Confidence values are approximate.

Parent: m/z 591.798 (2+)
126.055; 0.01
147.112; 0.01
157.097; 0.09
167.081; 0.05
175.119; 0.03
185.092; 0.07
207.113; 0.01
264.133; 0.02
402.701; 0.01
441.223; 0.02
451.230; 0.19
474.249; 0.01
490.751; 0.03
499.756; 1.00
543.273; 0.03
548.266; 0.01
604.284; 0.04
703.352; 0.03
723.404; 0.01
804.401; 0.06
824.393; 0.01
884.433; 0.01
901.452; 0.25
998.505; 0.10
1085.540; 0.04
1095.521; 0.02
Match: PSPPTVYHER
Confidence: almost certain, 99%
Alternatives: none
Calculated mass: 1181.5829 Da
Cleavages seen: 8 of 9
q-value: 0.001
Source protein: Josephin-2 (JOSD2, Q8TAC2)
Observed mass: 1181.581 Da
Order taken from the database: H8-E9
Annotation:
126.055; 0.01 [n/a]
147.112; 0.01 [n/a]
157.097; 0.09 [a2]
167.081; 0.05 [b2-18]
175.119; 0.03 [y1]
185.092; 0.07 [b2]
207.113; 0.01 [n/a]
264.133; 0.02 [b3-18]
402.701; 0.01 [y6(2+)]
441.223; 0.02 [y3]
451.230; 0.19 [y7(2+)]
474.249; 0.01 [n/a]
490.751; 0.03 [y8-18(2+)]
499.756; 1.00 [y8(2+)]
543.273; 0.03 [y9(2+)]
548.266; 0.01 [n/a]
604.284; 0.04 [y4]
703.352; 0.03 [y5]
723.404; 0.01 [n/a]
804.401; 0.06 [y6]
824.393; 0.01 [n/a]
884.433; 0.01 [y7-17]
901.452; 0.25 [y7]
998.505; 0.10 [y8]
1085.540; 0.04 [y9]
1095.521; 0.02 [n/a]

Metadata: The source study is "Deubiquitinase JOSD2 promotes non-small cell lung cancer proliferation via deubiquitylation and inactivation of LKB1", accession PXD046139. The analysed material came from Homo sapiens. The sample: material: cell lysate affinity pull-down. The peptides come from proteins digested with trypsin. Fragmentation by HCD; spectra measured on Q Exactive Plus.